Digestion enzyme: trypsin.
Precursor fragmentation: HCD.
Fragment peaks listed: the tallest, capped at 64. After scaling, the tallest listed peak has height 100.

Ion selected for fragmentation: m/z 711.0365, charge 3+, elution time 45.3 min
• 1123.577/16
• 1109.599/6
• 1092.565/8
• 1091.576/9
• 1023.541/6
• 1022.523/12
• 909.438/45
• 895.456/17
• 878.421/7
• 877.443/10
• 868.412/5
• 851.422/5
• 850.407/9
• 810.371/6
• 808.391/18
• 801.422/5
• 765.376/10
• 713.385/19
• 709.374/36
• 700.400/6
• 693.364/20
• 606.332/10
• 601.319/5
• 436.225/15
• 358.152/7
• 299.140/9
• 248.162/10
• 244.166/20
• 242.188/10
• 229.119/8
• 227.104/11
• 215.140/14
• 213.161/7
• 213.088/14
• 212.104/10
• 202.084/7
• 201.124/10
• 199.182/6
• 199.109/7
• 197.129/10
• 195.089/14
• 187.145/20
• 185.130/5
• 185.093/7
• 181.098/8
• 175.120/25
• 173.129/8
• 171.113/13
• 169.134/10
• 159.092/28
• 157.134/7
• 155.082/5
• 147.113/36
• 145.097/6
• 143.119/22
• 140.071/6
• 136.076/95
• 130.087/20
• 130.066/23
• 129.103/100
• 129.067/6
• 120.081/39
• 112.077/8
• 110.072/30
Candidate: IKPDPDAGTITITDSGIGMTK - 99%
Modified residues: none
Monoisotopic mass: 2130.0878 Da
Precursor neutral mass: 2130.088 Da
Order not shown by the fragments: I1-K2, P3-T9, G16-I17, G18-M19
Interpreted peaks: 147.113 [y1]; 248.162 [y2]; 436.225 [y4]; 606.332 [y6]; 693.364 [y7]; 808.391 [y8]; 909.438 [y9]; 1022.523 [y10]; 1123.577 [y11]; 242.188 [b2]; 895.456 [b9]; 1109.599 [b11]; 129.103 [y1-H2O]; 130.087 [y1-NH3]; 181.098 [y3-H2O^2]; 877.443 [b9-H2O]; 1091.576 [b11-H2O]; 1092.565 [b11-NH3]